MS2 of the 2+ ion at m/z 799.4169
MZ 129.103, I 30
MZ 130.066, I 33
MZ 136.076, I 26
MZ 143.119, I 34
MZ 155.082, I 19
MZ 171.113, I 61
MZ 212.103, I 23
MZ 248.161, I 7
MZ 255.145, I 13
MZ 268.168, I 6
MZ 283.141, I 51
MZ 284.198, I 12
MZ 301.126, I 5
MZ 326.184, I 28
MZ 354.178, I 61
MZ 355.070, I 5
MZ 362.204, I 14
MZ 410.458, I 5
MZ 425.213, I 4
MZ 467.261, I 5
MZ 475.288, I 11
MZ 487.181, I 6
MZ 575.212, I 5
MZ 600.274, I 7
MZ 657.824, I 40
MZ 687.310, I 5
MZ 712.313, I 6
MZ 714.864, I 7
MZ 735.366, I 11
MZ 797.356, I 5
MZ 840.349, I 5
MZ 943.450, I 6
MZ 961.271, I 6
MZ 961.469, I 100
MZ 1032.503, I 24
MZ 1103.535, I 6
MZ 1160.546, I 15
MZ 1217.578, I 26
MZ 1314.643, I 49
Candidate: AVLPGGAAPEMELSQK (high)
Modified residues: none | Molecular formula: C69H116N18O23S | Monoisotopic mass: 1596.8181 Da | Error: +0.7 ppm | Matched intensity: 76% | Source protein: T-complex protein 1 subunit delta (PF3D7_1357800, C0H5I7) | Observed mass: 1596.819 Da
Fragment ions:
362.204 y_3
475.288 y_4
735.366 y_6
961.469 y_8
1032.503 y_9
1103.535 y_10
1217.578 y_12
1314.643 y_13
657.824 y_13(2+)
171.113 b_2
284.198 b_3
129.103 y_1-H2O
943.450 y_8-H2O
143.119 a_2
155.082 int PG
212.103 int PGG
268.168 int LPG
283.141 int PGGA
354.178 int PGGAA
600.274 int PEMEL

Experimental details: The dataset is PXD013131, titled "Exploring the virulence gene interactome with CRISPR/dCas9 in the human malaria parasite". Sample: Plasmodium falciparum 3D7. Sample conditions: strain: 3D7. Digestion: trypsin. The mass spectrometer used was Q Exactive HF-X, with HCD as the fragmentation method.